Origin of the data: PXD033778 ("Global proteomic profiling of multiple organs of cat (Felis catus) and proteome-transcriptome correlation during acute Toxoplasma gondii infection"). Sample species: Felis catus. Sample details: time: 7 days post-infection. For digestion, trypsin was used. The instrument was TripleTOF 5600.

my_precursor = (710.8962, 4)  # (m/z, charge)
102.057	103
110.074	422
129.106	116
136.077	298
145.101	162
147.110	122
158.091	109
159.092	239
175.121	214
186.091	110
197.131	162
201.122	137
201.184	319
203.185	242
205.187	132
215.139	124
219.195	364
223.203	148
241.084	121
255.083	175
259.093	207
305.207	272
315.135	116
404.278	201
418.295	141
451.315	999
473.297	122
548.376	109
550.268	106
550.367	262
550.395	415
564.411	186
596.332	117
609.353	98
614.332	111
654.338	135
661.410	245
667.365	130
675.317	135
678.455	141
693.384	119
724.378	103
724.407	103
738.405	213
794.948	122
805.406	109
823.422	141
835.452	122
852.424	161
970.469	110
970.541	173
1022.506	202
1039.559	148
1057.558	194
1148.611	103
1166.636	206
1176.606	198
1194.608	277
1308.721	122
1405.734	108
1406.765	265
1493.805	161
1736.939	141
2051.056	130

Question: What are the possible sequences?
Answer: (itraq8)-YQQVFSHIVSLEGQEIQVK(itraq8)
Reliability: confident

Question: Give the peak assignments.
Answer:
451.32: y1
550.40: y2
678.46: y3
596.33: b2
724.41: b3
970.54: b5
1057.56: b6
1194.61: b7
1406.77: b9
1493.81: b10
661.41: y3-NH3
1039.56: b6-H2O
1176.61: b7-H2O
738.41: b10-H2O++
794.95: b11-H2O++
110.07: Imm-H
136.08: Imm-Y